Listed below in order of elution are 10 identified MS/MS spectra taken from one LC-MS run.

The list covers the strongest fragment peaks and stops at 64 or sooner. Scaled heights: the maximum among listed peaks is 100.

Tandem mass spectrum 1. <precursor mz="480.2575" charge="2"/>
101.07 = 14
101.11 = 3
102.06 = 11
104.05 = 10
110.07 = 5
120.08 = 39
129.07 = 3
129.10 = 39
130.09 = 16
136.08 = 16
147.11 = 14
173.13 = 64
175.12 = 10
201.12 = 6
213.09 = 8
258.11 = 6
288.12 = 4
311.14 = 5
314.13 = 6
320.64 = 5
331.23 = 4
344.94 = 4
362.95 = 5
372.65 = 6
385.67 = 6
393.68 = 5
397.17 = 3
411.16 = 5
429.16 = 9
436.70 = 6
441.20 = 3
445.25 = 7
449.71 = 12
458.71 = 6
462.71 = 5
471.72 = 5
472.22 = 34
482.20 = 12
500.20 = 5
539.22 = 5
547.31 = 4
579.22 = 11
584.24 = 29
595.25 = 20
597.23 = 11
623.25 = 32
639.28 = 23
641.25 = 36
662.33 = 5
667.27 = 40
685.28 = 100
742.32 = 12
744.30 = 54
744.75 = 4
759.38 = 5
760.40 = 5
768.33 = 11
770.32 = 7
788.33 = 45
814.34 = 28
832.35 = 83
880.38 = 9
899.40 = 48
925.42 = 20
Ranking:
* TVPDTDAIK, 90%
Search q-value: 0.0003
Residues whose order the peaks leave open: T1-V2, T5-D6, A7-I8
Labelled peaks:
* 101.11 = immonium K
* 129.10 = y1-H2O
* 130.09 = y1-NH3
* 147.11 = y1
* 173.13 = a2
* 201.12 = b2
* 331.23 = y3
* 547.31 = y5
* 662.33 = y6
* 759.38 = y7

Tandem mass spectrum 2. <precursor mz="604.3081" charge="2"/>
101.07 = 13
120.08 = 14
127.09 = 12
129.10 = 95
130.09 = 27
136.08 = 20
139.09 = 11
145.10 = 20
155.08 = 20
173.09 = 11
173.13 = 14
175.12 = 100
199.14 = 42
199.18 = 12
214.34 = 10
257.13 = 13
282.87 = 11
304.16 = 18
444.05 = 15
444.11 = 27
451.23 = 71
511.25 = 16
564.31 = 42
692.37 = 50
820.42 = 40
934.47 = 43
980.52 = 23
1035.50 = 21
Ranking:
* ATTNQQIFER, 99%
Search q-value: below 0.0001
Residues whose order the peaks leave open: A1-T2
Labelled peaks:
* 101.07 = immonium Q
* 120.08 = immonium F
* 145.10 = a2
* 155.08 = b2-H2O
* 173.09 = b2
* 175.12 = y1
* 257.13 = int. QQ
* 304.16 = y2
* 451.23 = y3
* 564.31 = y4
* 692.37 = y5
* 820.42 = y6
* 934.47 = y7

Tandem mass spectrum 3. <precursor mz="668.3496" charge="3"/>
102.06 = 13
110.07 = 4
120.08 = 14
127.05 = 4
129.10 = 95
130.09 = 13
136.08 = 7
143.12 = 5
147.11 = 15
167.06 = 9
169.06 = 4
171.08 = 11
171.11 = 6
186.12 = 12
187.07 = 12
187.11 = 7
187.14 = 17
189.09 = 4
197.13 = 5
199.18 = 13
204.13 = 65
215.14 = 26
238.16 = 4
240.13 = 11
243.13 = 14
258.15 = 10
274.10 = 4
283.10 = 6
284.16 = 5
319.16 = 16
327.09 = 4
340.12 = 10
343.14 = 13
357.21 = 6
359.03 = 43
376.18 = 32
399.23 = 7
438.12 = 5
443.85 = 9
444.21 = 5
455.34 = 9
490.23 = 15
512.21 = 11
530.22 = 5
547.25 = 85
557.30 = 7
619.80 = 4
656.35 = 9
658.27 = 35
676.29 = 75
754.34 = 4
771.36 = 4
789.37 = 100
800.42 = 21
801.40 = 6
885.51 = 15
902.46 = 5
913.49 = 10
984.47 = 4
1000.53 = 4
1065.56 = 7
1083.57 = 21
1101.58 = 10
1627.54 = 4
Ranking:
* VKELGESGLSTIIEGNGDGK, 99%
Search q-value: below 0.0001
Residues whose order the peaks leave open: V1-E3, L4-E6, S7-G8
Labelled peaks:
* 102.06 = immonium E
* 129.10 = y1-H2O
* 130.09 = y1-NH3
* 143.12 = int. LG-CO
* 147.11 = y1
* 169.06 = int. GE-H2O
* 171.08 = int. ST-H2O
* 171.11 = int. LG
* 186.12 = y2-H2O
* 187.07 = int. GE
* 187.11 = y2-NH3
* 187.14 = int. TI-CO
* 189.09 = int. ST
* 197.13 = int. TI-H2O
* 204.13 = y2
* 215.14 = int. TI
* 240.13 = int. KE-H2O
* 243.13 = int. EL
* 258.15 = int. KE
* 274.10 = int. GES
* 319.16 = y3
* 357.21 = b3
* 376.18 = y4
* 490.23 = y5
* 530.22 = y6-NH3
* 547.25 = y6
* 656.35 = b6
* 658.27 = y7-H2O
* 676.29 = y7
* 771.36 = y8-H2O
* 789.37 = y8
* 800.42 = b8
* 885.51 = a9
* 902.46 = y9
* 913.49 = b9
* 1000.53 = b10
* 1083.57 = b11-H2O
* 1101.58 = b11

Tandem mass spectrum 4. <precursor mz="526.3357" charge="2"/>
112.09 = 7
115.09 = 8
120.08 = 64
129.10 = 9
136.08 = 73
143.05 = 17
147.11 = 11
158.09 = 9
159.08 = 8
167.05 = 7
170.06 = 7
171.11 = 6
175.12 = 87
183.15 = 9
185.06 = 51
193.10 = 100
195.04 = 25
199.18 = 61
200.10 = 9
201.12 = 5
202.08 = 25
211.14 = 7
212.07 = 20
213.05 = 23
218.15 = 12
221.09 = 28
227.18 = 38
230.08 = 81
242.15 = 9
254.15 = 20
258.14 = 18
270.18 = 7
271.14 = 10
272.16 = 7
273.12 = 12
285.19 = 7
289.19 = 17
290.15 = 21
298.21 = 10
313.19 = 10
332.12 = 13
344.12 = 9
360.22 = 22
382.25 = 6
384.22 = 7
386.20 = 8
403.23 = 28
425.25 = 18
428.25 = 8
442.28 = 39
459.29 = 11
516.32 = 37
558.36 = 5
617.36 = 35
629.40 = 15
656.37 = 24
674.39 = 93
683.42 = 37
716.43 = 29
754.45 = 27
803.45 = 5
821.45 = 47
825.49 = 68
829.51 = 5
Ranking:
* LLAAGAIPIGR, 99%
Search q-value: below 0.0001
Residues whose order the peaks leave open: G5-I7, P8-G10
Labelled peaks:
* 112.09 = immonium R-NH3
* 158.09 = y1-NH3
* 175.12 = y1
* 199.18 = a2
* 200.10 = int. AAG
* 227.18 = b2
* 242.15 = int. GAI
* 271.14 = int. AAGA
* 298.21 = b3
* 313.19 = int. LAAG
* 425.25 = y4-NH3
* 442.28 = y4
* 683.42 = y7
* 754.45 = y8
* 825.49 = y9
Probably mixed in: GYLSAVVAAAK [z=2] - y1 147.11, y2 218.15, b2 221.09, y3 289.19, y4 360.22, y5 459.29, y6 558.36, y7 629.40, y8 716.43

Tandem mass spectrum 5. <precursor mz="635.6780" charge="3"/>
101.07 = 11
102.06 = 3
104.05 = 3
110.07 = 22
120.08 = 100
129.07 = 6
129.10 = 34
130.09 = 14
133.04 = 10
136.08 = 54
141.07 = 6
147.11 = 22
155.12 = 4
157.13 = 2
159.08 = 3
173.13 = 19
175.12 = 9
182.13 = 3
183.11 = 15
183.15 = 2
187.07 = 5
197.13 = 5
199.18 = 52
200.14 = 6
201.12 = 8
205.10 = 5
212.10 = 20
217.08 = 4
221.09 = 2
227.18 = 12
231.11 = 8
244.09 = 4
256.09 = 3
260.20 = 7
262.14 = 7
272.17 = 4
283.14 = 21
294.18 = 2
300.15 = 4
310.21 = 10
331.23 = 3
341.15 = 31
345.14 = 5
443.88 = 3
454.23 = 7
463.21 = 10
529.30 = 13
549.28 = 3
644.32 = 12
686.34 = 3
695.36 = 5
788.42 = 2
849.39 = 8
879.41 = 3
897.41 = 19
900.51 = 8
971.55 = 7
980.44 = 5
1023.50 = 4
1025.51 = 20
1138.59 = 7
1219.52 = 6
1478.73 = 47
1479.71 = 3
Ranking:
* LITVPNEIKSDC[+57.0215]GFALK, 99%
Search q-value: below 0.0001
Residues whose order the peaks leave open: T3-V4, P5-E7, S10-D11, C12-F14
Labelled peaks:
* 102.06 = immonium E
* 120.08 = immonium F
* 129.10 = y1-H2O
* 130.09 = y1-NH3
* 133.04 = immonium C(cam)
* 147.11 = y1
* 173.13 = int. TV-CO
* 183.11 = int. TV-H2O
* 197.13 = int. VP
* 199.18 = a2
* 201.12 = int. TV
* 212.10 = int. PN
* 227.18 = b2
* 244.09 = int. NE
* 260.20 = y2
* 310.21 = b3-H2O
* 331.23 = y3
* 341.15 = int. PNE
* 454.23 = int. PNEI
* 695.36 = y6
* 879.41 = y8-H2O
* 897.41 = y8
* 1025.51 = y9
* 1138.59 = y10
* 1478.73 = y13

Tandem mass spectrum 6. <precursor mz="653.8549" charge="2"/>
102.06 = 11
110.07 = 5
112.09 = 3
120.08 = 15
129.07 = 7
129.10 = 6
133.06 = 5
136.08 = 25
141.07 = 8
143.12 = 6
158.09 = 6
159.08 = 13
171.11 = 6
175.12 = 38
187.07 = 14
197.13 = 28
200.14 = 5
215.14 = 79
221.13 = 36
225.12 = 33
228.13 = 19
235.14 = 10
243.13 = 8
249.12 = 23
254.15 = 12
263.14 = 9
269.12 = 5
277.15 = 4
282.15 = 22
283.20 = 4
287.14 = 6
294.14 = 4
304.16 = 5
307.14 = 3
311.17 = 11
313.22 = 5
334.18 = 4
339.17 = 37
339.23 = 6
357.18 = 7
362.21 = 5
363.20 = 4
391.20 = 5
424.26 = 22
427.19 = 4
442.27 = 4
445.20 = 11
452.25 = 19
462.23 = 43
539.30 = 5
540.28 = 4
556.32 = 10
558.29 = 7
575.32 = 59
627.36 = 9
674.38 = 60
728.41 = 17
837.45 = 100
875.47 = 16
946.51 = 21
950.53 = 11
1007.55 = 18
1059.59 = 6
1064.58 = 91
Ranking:
* ELGGLYVIGTER, 99%
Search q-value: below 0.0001
Residues whose order the peaks leave open: E1-L2, G9-T10
Labelled peaks:
* 102.06 = a1
* 112.09 = immonium R-NH3
* 136.08 = immonium Y
* 141.07 = int. GT-H2O
* 143.12 = int. LG-CO
* 158.09 = y1-NH3
* 159.08 = int. GT
* 171.11 = int. LG
* 175.12 = y1
* 215.14 = a2
* 225.12 = b2-H2O
* 228.13 = int. LGG
* 235.14 = int. YV-CO
* 243.13 = b2
* 263.14 = int. YV
* 277.15 = int. LY
* 282.15 = b3-H2O
* 287.14 = y2-NH3
* 304.16 = y2
* 334.18 = int. GLY
* 339.17 = b4-H2O
* 357.18 = b4
* 391.20 = int. GGLY
* 445.20 = y4-NH3
* 452.25 = b5-H2O
* 462.23 = y4
* 558.29 = y5-NH3
* 575.32 = y5
* 674.38 = y6
* 837.45 = y7
* 950.53 = y8
* 1007.55 = y9
* 1064.58 = y10
Probably mixed in: TFIAFTAPANVR [z=2] - b2 249.12, b3 362.21, y5 556.32, y6 627.36, y7 728.41, y8 875.47, y9 946.51, y10 1059.59

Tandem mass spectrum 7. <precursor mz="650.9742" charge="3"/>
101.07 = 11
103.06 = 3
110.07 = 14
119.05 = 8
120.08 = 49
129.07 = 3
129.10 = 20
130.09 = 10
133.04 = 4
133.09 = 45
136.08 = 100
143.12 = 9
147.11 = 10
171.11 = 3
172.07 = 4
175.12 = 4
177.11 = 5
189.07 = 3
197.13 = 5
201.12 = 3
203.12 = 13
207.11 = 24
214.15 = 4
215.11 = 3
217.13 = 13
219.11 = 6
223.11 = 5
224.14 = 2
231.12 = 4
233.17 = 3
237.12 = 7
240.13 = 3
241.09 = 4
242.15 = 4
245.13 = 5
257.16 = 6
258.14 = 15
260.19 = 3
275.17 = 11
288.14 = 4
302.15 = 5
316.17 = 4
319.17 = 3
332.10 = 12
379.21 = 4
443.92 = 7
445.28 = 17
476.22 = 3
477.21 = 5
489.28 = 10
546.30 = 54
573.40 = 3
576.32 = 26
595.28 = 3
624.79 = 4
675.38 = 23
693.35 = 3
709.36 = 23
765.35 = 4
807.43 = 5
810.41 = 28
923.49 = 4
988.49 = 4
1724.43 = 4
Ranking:
* GNC[+57.0215]ISYEGFITYGGLSGR, 99%
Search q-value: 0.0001
Residues whose order the peaks leave open: G1-N2, I4-F9, G14-L15, S16-G17
Labelled peaks:
* 120.08 = immonium F
* 133.04 = immonium C(cam)
* 136.08 = immonium Y
* 143.12 = int. GL-CO
* 171.11 = int. GL
* 172.07 = b2
* 175.12 = y1
* 201.12 = int. IS
* 215.11 = y2-NH3
* 240.13 = int. GLS-H2O
* 258.14 = int. GLS
* 302.15 = y3-NH3
* 319.17 = y3
* 332.10 = b3
* 489.28 = y5
* 546.30 = y6
* 709.36 = y7
* 810.41 = y8
* 923.49 = y9

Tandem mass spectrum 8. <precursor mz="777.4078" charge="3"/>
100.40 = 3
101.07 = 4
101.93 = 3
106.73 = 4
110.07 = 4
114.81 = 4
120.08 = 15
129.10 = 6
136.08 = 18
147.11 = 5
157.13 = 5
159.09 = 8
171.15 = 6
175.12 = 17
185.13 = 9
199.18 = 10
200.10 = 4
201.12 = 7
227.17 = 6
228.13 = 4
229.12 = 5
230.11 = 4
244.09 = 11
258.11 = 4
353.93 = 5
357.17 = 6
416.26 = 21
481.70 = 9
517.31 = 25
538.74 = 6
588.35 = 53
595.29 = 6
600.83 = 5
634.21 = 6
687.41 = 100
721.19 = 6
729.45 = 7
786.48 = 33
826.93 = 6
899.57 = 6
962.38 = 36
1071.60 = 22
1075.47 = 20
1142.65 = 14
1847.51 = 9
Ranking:
* VGTAGGM[+15.9949]QEDILAGDLVVATGAIR, 90%
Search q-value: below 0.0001
Residues whose order the peaks leave open: V1-D10, G14-D15, G21-I23
Labelled peaks:
* 101.07 = immonium Q
* 129.10 = a2
* 157.13 = int. LA-CO
* 175.12 = y1
* 185.13 = int. LA
* 199.18 = int. IL-CO
* 201.12 = int. DI-CO
* 227.17 = int. IL
* 229.12 = int. DI
* 230.11 = int. GTA
* 244.09 = int. AGD
* 258.11 = int. QE
* 357.17 = int. LAGD
* 416.26 = y4
* 517.31 = y5
* 588.35 = y6
* 687.41 = y7
* 786.48 = y8
* 899.57 = y9
* 962.38 = b10
* 1071.60 = y11
* 1075.47 = b11
* 1142.65 = y12

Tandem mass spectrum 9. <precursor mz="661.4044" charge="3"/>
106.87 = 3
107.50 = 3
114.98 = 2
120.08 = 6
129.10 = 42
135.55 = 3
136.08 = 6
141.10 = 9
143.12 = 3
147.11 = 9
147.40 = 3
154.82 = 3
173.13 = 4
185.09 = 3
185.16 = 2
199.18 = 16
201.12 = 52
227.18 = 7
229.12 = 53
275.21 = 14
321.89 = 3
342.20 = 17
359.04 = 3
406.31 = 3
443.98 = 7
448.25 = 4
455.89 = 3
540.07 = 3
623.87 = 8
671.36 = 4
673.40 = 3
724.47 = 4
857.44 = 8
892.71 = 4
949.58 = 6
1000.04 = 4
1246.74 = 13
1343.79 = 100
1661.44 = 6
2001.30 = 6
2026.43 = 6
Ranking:
* DLIILAPPSLYLADIVKK, 90%
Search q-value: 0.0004
Residues whose order the peaks leave open: D1-L2, I4-A6, P8-L10, Y11-V16
Labelled peaks:
* 129.10 = y1-H2O
* 136.08 = immonium Y
* 147.11 = y1
* 185.09 = int. PS
* 199.18 = int. LI-CO
* 201.12 = a2
* 227.18 = int. LI
* 229.12 = b2
* 275.21 = y2
* 342.20 = b3
* 623.87 = y11++
* 949.58 = y8
* 1246.74 = y11
* 1343.79 = y12

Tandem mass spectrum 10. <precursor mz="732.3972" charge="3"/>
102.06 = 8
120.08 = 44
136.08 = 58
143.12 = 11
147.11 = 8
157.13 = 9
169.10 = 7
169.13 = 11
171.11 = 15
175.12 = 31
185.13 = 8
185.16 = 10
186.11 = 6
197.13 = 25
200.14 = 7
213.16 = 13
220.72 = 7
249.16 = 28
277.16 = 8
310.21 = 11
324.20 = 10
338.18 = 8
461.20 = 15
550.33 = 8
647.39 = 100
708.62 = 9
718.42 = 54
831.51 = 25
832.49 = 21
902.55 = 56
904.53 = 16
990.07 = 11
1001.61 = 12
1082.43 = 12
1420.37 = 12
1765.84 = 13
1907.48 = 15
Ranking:
* LYAGEPTFDSLVAIAPVIYR, 90%
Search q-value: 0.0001
Residues whose order the peaks leave open: L1-Y2, A3-L11, V17-I18
Labelled peaks:
* 102.06 = immonium E
* 120.08 = immonium F
* 136.08 = immonium Y
* 143.12 = int. VA-CO
* 157.13 = int. AI-CO
* 169.10 = int. AP
* 169.13 = int. PV-CO
* 171.11 = int. VA
* 175.12 = y1
* 185.13 = int. AI
* 185.16 = int. LV-CO
* 197.13 = int. PV
* 213.16 = int. LV
* 249.16 = a2
* 277.16 = b2
* 310.21 = int. PVI
* 324.20 = y5++
* 338.18 = y2
* 461.20 = int. PTFD
* 550.33 = y4
* 647.39 = y5
* 718.42 = y6
* 831.51 = y7
* 902.55 = y8
* 1001.61 = y9

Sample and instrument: Sample conditions: material: cell pellet. Proteolysis was carried out with trypsin. MS/MS acquired on Q Exactive.